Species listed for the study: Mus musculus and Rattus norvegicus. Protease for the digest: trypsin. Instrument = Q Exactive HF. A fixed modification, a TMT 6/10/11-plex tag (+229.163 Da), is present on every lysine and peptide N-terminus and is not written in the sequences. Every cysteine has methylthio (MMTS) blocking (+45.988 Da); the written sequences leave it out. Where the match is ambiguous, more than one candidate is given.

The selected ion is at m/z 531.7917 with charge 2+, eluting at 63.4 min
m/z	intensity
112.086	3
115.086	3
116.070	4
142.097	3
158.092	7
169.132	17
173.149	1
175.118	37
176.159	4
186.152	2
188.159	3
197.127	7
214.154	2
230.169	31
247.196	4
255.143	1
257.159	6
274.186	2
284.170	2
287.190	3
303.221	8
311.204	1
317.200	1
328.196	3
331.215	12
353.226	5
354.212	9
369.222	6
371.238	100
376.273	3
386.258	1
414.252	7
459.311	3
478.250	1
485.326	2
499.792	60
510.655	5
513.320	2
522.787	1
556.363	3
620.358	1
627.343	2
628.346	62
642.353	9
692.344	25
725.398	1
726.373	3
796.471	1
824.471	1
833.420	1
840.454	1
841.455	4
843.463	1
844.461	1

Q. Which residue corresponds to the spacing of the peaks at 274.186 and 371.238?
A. The spacing comes out at 97.052. That corresponds to proline (P), residue mass 97.053.

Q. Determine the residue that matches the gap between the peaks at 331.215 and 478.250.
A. The distance between the peaks is 147.035, which fits the residue mass of methionine (M) with oxidation, 147.035.

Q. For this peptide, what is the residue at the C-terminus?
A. Arginine [R].

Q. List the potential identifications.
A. TM[Oxidation]VDPVR
Confidence in the match: fairly high, 95%

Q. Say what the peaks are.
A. 371.238 -> y3 | 628.346 -> b4-CH4SO | 499.792 -> prec-CH4SO++ | 175.118 -> y1 | 230.169 -> whole tag | 692.344 -> b4 | 169.132 -> int PV-CO | 331.215 -> b1 | 354.212 -> y3-NH3 | 303.221 -> a1 | 158.092 -> y1-NH3 | 414.252 -> b2-CH4SO | 197.127 -> int PV | 257.159 -> y2-NH3 | 353.226 -> y3-H2O | 112.086 -> R-NH3 immonium | 274.186 -> y2 | 513.320 -> b3-CH4SO | 478.250 -> b2 | 522.787 -> prec-H2O++ | 824.471 -> b6-CH4SO | 725.398 -> b5-CH4SO

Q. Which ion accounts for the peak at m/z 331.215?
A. m/z 331.215, ion b1, the first residue (T), charge 1+.

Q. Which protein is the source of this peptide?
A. Surfeit locus protein 1 (Surf1, P09925, Mus musculus), residues 145 to 151 (other genes whose proteins hold it: 2).

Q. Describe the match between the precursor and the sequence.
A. Error -5.1 ppm vs. calculated m/z 531.7944.

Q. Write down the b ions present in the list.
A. b1, b2 and b4.